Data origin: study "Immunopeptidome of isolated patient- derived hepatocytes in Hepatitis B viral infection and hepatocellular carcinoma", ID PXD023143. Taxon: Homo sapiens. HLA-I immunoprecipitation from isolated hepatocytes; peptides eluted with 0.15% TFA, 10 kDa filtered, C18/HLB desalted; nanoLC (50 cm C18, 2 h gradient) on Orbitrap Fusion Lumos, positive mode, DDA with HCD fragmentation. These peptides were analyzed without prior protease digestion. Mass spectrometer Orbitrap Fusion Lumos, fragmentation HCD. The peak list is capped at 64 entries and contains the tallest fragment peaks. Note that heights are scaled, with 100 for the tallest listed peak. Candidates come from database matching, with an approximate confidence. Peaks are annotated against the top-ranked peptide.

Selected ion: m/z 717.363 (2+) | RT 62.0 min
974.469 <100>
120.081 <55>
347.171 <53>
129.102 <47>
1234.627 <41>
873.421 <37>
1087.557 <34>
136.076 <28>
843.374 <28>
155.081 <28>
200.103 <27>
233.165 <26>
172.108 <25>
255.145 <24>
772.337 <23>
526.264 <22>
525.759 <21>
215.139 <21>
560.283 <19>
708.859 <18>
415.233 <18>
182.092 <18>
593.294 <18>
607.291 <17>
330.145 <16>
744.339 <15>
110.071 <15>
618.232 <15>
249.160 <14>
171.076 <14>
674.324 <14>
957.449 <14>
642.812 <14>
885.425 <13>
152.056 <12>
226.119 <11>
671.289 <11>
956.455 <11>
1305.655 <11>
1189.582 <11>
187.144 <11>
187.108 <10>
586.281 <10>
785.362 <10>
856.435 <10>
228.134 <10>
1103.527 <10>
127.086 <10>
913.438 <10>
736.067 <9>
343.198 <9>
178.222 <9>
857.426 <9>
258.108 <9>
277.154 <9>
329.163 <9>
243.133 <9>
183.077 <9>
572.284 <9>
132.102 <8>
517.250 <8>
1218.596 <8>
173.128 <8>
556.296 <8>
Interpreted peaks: y1 (132.10), y5 (560.28), y6 (674.32), y8 (873.42), y9 (974.47), y10 (1087.56), y11 (1234.63), y12 (1305.66), b2 (200.10), b3 (347.17), y7-NH3 (785.36), y9-H2O (956.46), y9-NH3 (957.45), b2-H2O (182.09), b2-NH3 (183.08), b3-H2O (329.16), b3-NH3 (330.15), b8-H2O (856.44), b10-H2O(2+) (525.76), b11-H2O(2+) (607.29), b12-H2O(2+) (642.81), a2 (172.11), int(IT-CO) (187.14), int(IT) (215.14), immonium H (110.07), immonium F (120.08), immonium Y (136.08), b10-H2O(2+) isotope (526.26)
Interpretation: QAFITAQNHGYAL
Match confidence: very strong
Competing matches: none in contention
Elemental formula: C65H96N18O19
Monoisotopic mass: 1432.7099 Da
Share of listed intensity explained: 57%
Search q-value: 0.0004
Organism: Homo sapiens
Residues the ladder does not order: A6-Q7, H9-A12